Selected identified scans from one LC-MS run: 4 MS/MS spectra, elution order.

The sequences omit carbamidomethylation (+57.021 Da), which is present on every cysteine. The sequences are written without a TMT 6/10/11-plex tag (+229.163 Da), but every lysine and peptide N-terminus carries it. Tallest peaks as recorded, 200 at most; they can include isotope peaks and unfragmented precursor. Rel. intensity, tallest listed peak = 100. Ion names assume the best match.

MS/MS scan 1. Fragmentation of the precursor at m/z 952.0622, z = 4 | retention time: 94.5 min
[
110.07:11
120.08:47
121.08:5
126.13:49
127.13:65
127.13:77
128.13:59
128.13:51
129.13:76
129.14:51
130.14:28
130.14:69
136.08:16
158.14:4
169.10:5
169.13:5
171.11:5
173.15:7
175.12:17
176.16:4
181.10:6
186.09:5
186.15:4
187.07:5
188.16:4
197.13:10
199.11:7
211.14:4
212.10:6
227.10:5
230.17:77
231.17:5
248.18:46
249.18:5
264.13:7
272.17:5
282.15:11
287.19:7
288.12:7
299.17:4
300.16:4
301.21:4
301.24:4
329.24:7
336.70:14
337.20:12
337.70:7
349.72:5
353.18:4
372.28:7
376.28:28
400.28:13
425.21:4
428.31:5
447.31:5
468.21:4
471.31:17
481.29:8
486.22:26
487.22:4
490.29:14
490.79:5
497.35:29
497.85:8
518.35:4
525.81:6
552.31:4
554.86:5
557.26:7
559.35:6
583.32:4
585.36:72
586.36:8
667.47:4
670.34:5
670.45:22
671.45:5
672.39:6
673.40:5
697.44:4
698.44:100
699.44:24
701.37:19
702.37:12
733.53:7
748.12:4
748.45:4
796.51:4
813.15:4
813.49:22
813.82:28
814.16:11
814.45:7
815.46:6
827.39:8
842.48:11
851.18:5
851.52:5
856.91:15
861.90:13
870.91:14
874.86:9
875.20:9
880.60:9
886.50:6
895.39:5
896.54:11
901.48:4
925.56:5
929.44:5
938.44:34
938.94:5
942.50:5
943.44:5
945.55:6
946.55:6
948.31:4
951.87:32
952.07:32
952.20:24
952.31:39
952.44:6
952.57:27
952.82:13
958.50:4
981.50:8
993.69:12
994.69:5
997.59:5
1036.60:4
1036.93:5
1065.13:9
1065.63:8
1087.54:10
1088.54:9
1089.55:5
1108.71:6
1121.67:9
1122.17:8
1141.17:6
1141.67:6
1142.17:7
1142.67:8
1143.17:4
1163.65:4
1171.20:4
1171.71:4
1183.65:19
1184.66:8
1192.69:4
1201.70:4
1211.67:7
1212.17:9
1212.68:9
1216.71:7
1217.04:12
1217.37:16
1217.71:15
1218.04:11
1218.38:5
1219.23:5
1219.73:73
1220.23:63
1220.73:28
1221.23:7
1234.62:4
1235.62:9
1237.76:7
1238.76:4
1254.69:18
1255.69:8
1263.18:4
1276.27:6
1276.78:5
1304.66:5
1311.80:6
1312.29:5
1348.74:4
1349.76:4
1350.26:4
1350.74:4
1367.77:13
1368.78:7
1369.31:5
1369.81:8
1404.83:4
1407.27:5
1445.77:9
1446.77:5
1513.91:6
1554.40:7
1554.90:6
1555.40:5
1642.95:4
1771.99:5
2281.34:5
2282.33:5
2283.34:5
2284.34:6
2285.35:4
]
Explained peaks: 376.28 is y1 +K; 733.53 is y2 +K; 880.60 is y3 +F; 993.69 is y4 +L; 497.35 is y4^2; 1108.71 is y5 +D; 554.86 is y5^2; 1237.76 is y6 +E; 1513.91 is y8 +YI; 1642.95 is y9 +E; 1771.99 is y10 +E; 886.50 is y10^2; 1065.13 is y11^2 +K; 1121.67 is y12^2 +L; 748.12 is y12^3; 1171.20 is y13^2 +V; 1219.73 is y14^2 +P; 813.49 is y14^3; 1276.27 is y15^2 +L; 851.18 is y15^3; 1311.80 is y16^2 +A; 874.86 is y16^3; 1369.31 is y17^2 +D; 1404.83 is y18^2 +A; 1554.40 is y21^2 +PTT; 1036.60 is y21^3; 287.19 is b1 +G; 400.28 is b2 +L; 471.31 is b3 +A; 585.36 is b4 +N; 698.44 is b5 +L; 896.54 is b7 +PT; 997.59 is b8 +T; 1183.65 is b10 +AD; 1254.69 is b11 +A; 1367.77 is b12 +L; 372.28 is a2; 670.45 is a5; 952.07 is prec^4; 169.13 is int PV-28; 171.11 is int PT-28; 181.10 is int PT-18; 186.09 is int AN; 187.07 is int AD; 197.13 is int PV; 199.11 is int PT; 211.14 is int LP; 282.15 is int PTT-18; 288.12 is int TAD; 299.17 is int LAN; 300.16 is int PTT; 486.22 is int PTTAD; 557.26 is int PTTADA; 667.47 is int PVLK; 796.51 is int PVLKE; 925.56 is int PVLKEE; 120.08 is imm. F; 136.08 is imm. Y; 230.17 is whole tag; 126.13 is reporter; 127.13 is reporter; 127.13 is reporter; 128.13 is reporter; 128.13 is reporter; 129.13 is reporter; 129.14 is reporter; 130.14 is reporter; 130.14 is reporter; 121.08 is imm. F iso1; 231.17 is whole tag iso1; 487.22 is int PTTAD iso1; 497.85 is y4^2 iso1; 586.36 is b4 iso1; 671.45 is a5 iso1; 699.44 is b5 iso1; 748.45 is y12^3 iso1; 813.82 is y14^3 iso1; 814.16 is y14^3 iso2; 851.52 is y15^3 iso1; 875.20 is y16^3 iso1; 952.31 is prec^4 iso1; 952.57 is prec^4 iso2; 952.82 is prec^4 iso3; 994.69 is y4 iso1; 1036.93 is y21^3 iso1; 1065.63 is y11^2 iso1; 1122.17 is y12^2 iso1; 1184.66 is b10 iso1; 1220.23 is y14^2 iso1; 1220.73 is y14^2 iso2; 1221.23 is y14^2 iso3; 1238.76 is y6 iso1; 1255.69 is b11 iso1; 1276.78 is y15^2 iso1; 1312.29 is y16^2 iso1; 1368.78 is b12 iso1; 1369.81 is y17^2 iso1; 1554.90 is y21^2 iso1; 1555.40 is y21^2 iso2
Putative peptide: GLANLPTTADALPVLKEEYIEDLFKK, almost certain, 99%

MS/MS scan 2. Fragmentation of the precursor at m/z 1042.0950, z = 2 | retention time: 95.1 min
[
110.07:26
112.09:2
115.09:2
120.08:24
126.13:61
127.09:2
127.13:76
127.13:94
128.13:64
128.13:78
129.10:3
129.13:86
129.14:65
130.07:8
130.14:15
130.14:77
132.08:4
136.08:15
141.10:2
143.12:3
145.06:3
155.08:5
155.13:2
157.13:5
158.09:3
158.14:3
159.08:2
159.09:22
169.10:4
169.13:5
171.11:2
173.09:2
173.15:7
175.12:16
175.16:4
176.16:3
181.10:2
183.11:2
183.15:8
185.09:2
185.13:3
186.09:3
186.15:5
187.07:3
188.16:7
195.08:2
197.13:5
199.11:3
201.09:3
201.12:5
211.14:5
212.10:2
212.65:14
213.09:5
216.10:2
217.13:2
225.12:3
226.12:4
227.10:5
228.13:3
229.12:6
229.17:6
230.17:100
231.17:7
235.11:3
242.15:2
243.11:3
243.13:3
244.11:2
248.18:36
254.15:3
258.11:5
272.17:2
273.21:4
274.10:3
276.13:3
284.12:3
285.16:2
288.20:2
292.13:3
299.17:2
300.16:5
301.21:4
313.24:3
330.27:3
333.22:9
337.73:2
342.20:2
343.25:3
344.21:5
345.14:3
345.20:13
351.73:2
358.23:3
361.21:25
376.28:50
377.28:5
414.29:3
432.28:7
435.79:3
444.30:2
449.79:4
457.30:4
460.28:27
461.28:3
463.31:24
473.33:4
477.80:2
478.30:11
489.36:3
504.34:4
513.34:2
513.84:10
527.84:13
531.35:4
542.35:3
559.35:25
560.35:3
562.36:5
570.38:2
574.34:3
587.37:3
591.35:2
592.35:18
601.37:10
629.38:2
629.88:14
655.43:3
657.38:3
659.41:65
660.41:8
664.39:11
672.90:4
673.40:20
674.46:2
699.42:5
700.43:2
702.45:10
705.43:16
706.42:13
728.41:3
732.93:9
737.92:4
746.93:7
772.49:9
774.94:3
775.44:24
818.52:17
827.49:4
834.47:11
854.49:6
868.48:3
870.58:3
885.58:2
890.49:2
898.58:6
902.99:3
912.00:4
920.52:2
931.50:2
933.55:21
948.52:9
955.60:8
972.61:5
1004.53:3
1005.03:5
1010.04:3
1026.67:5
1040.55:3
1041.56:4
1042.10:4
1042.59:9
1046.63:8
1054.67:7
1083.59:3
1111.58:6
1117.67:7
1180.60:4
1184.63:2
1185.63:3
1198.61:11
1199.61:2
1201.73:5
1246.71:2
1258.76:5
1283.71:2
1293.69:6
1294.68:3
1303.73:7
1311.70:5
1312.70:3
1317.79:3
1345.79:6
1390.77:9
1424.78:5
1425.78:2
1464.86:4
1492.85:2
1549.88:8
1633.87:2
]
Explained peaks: 376.28 is y1 +K; 562.36 is y2 +W; 659.41 is y3 +P; 772.49 is y4 +L; 885.58 is y5 +L; 972.61 is y6 +S; 361.21 is b1 +M; 460.28 is b2 +V; 559.35 is b3 +V; 706.42 is b4 +F; 834.47 is b5 +Q; 948.52 is b6 +N; 1111.58 is b7 +Y; 1198.61 is b8 +S; 1311.70 is b9 +L; 1424.78 is b10 +L; 477.80 is y6-18^2; 1117.67 is y7-18; 1180.60 is b8-18; 1293.69 is b9-18; 1294.68 is b9-17; 333.22 is a1; 432.28 is a2; 531.35 is a3; 920.52 is a6; 1083.59 is a7; 1283.71 is a9; 120.08 is imm. F; 136.08 is imm. Y; 159.09 is imm. W; 230.17 is whole tag; 126.13 is reporter; 127.13 is reporter; 127.13 is reporter; 128.13 is reporter; 128.13 is reporter; 129.13 is reporter; 129.14 is reporter; 130.14 is reporter; 130.14 is reporter; 231.17 is whole tag iso1; 377.28 is y1 iso1; 461.28 is b2 iso1; 560.35 is b3 iso1; 660.41 is y3 iso1; 1199.61 is b8 iso1; 1312.70 is b9 iso1; 1425.78 is b10 iso1
Putative peptide: MVVFQNYSLLPWK, almost certain, 99%
Probably co-isolated: DKPVGVFGSFGWSGEAIDLLESK (3+, m/z 1042.57): 463.31 is y2; 592.35 is y3; 702.45 is b2; 705.43 is y4; 818.52 is y5; 898.58 is b4; 933.55 is y6; 955.60 is b5; 1046.63 is y7; 1054.67 is b6; 1201.73 is b7; 1246.71 is y9; 1258.76 is b8; 1303.73 is y10; 1345.79 is b9; 1390.77 is y11; 1492.85 is b10; 1549.88 is b11; 1633.87 is y13

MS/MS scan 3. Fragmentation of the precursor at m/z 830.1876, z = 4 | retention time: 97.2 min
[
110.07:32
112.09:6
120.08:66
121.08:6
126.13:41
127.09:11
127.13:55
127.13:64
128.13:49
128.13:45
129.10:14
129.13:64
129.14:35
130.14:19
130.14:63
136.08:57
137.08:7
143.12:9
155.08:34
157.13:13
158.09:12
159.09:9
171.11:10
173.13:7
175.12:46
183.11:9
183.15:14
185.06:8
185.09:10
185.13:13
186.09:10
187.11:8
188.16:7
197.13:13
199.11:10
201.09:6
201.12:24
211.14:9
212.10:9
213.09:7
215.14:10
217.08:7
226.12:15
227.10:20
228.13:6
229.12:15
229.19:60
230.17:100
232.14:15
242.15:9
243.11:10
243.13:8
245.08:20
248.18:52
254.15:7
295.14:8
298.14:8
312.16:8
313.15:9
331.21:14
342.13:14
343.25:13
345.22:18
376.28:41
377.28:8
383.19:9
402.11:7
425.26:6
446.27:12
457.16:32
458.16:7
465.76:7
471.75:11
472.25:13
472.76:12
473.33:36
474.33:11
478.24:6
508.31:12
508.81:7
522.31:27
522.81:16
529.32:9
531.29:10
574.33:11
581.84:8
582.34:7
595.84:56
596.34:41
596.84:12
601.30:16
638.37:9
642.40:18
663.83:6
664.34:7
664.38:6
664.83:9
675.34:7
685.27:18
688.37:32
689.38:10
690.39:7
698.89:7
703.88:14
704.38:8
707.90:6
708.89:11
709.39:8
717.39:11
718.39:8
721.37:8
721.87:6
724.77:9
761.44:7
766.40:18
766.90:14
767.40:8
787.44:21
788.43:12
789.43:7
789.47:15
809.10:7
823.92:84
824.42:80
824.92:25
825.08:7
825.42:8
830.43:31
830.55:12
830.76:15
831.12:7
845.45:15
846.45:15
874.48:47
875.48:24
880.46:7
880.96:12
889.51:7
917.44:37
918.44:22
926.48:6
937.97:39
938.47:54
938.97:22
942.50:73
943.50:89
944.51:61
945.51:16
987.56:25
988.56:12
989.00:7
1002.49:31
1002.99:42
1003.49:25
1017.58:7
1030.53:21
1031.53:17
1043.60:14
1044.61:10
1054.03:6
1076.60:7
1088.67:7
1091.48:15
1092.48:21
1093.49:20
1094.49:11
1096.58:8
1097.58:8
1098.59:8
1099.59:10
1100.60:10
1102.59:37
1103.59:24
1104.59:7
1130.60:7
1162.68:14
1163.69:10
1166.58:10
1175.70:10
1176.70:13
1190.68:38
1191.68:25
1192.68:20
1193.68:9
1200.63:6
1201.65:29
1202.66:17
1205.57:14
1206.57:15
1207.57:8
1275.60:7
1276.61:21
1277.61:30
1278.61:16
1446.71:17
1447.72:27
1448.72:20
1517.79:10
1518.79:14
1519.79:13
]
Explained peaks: 175.12 is y1 +R; 232.14 is y2 +G; 345.22 is y3 +L; 446.27 is y4 +T; 574.33 is y5 +Q; 688.37 is y6 +N; 787.44 is y7 +V; 874.48 is y8 +S; 987.56 is y9 +L; 1102.59 is y10 +D; 1201.65 is y11 +V; 343.25 is b1 +I; 465.76 is b6^2; 1043.60 is b7 +L; 522.31 is b7^2; 1190.68 is b8 +F; 595.84 is b8^2; 708.89 is b10^2 +PE; 766.40 is b11^2 +D; 823.92 is b12^2 +D; 880.46 is b13^2 +I; 937.97 is b14^2 +D; 1002.49 is b15^2 +E; 158.09 is y1-17; 1162.68 is a8; 342.13 is int PED; 457.16 is int PEDD; 685.27 is int PEDDID; 112.09 is imm. R-17; 120.08 is imm. F; 230.17 is whole tag; 126.13 is reporter; 127.13 is reporter; 127.13 is reporter; 128.13 is reporter; 128.13 is reporter; 129.13 is reporter; 129.14 is reporter; 130.14 is reporter; 130.14 is reporter; 121.08 is imm. F iso1; 458.16 is int PEDD iso1; 522.81 is b7^2 iso1; 596.34 is b8^2 iso1; 596.84 is b8^2 iso2; 689.38 is y6 iso1; 709.39 is b10^2 iso1; 766.90 is b11^2 iso1; 767.40 is b11^2 iso2; 824.42 is b12^2 iso1; 824.92 is b12^2 iso2; 825.42 is b12^2 iso3; 875.48 is y8 iso1; 880.96 is b13^2 iso1; 938.47 is b14^2 iso1; 938.97 is b14^2 iso2; 988.56 is y9 iso1; 1002.99 is b15^2 iso1; 1003.49 is b15^2 iso2; 1044.61 is b7 iso1; 1103.59 is y10 iso1; 1104.59 is y10 iso2; 1163.69 is a8 iso1; 1191.68 is b8 iso1; 1192.68 is b8 iso2; 1193.68 is b8 iso3; 1202.66 is y11 iso1
Putative peptide: IRETNSLFPEDDIDEIVDLSVNQTLGR, almost certain, 99%

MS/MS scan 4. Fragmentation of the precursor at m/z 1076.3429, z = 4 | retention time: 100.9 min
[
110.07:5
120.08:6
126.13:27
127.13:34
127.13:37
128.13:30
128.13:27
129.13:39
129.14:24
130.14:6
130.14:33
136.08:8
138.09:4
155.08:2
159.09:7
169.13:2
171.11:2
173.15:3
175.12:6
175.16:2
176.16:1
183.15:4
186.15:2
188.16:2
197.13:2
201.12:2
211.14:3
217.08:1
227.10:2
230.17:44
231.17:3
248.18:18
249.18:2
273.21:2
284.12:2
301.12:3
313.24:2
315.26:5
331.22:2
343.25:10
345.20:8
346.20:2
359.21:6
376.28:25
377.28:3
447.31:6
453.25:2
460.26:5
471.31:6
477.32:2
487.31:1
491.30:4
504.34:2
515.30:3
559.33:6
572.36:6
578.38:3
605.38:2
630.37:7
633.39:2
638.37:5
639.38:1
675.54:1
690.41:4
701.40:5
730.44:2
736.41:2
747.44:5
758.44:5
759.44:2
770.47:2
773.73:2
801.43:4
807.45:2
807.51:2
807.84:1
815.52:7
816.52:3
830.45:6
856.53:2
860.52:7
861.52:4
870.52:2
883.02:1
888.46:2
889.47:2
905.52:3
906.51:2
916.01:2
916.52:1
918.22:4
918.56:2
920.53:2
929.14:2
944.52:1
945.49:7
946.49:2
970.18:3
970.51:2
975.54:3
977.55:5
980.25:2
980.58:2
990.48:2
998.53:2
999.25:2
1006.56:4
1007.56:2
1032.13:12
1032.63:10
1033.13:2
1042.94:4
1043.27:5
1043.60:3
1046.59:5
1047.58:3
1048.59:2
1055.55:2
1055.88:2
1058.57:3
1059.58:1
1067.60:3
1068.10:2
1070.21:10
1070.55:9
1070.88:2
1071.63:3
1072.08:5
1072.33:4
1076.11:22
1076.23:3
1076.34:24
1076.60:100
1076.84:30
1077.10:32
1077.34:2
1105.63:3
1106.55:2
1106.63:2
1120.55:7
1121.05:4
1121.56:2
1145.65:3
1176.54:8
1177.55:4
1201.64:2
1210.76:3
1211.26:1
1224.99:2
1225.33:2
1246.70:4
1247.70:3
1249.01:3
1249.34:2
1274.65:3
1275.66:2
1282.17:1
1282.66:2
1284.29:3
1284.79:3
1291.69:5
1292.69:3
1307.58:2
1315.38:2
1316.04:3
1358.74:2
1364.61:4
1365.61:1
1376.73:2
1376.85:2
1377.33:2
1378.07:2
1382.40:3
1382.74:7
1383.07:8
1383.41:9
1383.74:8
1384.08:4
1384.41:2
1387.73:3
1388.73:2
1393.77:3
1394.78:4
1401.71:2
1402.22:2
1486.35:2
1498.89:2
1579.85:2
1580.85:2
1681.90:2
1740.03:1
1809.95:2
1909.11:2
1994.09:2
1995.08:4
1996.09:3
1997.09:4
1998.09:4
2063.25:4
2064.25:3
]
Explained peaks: 376.28 is y1 +K; 477.32 is y2 +T; 605.38 is y3 +Q; 815.52 is y5 +PI; 578.38 is y8^2 +ALR; 770.47 is y12^2; 1740.03 is y14 +AE; 870.52 is y14^2; 2063.25 is y17 +PLL; 1032.13 is y17^2; 1210.76 is y18^2 +K; 807.51 is y18^3; 1284.29 is y19^2 +F; 856.53 is y19^3; 918.22 is y21^3 +GQ; 980.25 is y22^3 +W; 999.25 is y23^3 +G; 1042.94 is y24^3 +M; 1224.99 is y29^3; 1315.38 is y32^3 +TVA; 359.21 is b1 +E; 460.26 is b2 +T; 559.33 is b3 +V; 630.37 is b4 +A; 701.40 is b5 +A; 830.45 is b6 +E; 990.48 is b7 +C; 1176.54 is b9 +AD; 1307.58 is b10 +M; 1364.61 is b11 +G; 1120.55 is b16^2; 1282.17 is b19^2 +PLL; 331.22 is a1; 1072.08 is prec-17^4; 1076.34 is prec^4; 730.44 is int QFKP; 120.08 is imm. F; 159.09 is imm. W; 230.17 is whole tag; 126.13 is reporter; 127.13 is reporter; 127.13 is reporter; 128.13 is reporter; 128.13 is reporter; 129.13 is reporter; 129.14 is reporter; 130.14 is reporter; 130.14 is reporter; 231.17 is whole tag iso1; 377.28 is y1 iso1; 807.84 is y18^3 iso1; 816.52 is y5 iso1; 918.56 is y21^3 iso1; 980.58 is y22^3 iso1; 1032.63 is y17^2 iso1; 1033.13 is y17^2 iso2; 1043.27 is y24^3 iso1; 1043.60 is y24^3 iso2; 1072.33 is prec-17^4 iso1; 1121.05 is b16^2 iso1; 1121.56 is b16^2 iso2; 1177.55 is b9 iso1; 1211.26 is y18^2 iso1; 1225.33 is y29^3 iso1; 1282.66 is b19^2 iso1; 1284.79 is y19^2 iso1; 1365.61 is b11 iso1; 2064.25 is y17 iso1
Putative peptide: ETVAAECADMGWGQFKPLLAEAAIEALRPIQTK, almost certain, 98%
Probably co-isolated: IQTWFTVADLGGWAK (2+, m/z 1076.11): 447.31 is y2; 471.31 is b2; 572.36 is b3; 633.39 is y3; 690.41 is y4; 747.44 is y5; 758.44 is b4; 860.52 is y6; 975.54 is y7; 1006.56 is b6; 1046.59 is y8; 1105.63 is b7; 1145.65 is y9; 1246.70 is y10; 1291.69 is b9; 1393.77 is y11; 1579.85 is y12

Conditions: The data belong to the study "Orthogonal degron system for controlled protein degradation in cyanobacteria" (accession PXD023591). The sample comes from Synechococcus elongatus PCC 7942 = FACHB-805. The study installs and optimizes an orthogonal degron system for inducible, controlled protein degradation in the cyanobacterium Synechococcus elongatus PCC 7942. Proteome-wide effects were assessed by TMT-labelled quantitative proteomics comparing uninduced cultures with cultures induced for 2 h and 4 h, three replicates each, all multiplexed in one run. Conditions of this sample: strain: PCC 7942; method: TMT labelling, nanoLC-MS/MS Q Exactive HF-X, HCD DDA; mixed conditions: uninduced, 2 h induced, 4 h induced degron system (3 replicates each). Proteins were proteolysed with trypsin.